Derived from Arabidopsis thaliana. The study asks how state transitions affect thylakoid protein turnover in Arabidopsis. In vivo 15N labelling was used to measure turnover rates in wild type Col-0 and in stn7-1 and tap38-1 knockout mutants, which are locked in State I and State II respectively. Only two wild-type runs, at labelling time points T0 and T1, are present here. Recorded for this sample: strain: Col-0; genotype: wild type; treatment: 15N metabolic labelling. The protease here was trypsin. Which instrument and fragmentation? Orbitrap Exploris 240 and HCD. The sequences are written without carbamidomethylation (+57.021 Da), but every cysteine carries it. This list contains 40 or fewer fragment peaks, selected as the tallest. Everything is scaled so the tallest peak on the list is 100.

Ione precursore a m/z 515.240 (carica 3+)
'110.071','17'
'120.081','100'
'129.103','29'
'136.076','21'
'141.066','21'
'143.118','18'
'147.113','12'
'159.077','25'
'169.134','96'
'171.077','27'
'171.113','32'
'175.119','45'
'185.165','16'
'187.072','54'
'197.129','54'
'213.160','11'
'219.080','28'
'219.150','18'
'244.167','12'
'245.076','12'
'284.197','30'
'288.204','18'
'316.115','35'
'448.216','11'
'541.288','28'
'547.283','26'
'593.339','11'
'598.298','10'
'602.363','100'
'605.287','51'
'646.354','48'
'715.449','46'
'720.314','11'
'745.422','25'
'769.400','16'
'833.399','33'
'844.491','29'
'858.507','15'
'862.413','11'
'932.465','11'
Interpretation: DMALNHYTPYYR [0.90]
Elemental formula: C70H98N18O20S | Theoretical neutral mass: 1542.6925 Da | Explained intensity: 15% | Cleavages seen: 3 of 11 | Residues the ladder does not order: D1-H6, Y7-T8, P9-Y11
Ion assignments: 605.287: y_9-NH3(2+); 175.119: y_1; 219.080: a_2; 136.076: imm Y; 110.071: imm H; 862.413: y_6; 598.298: y_4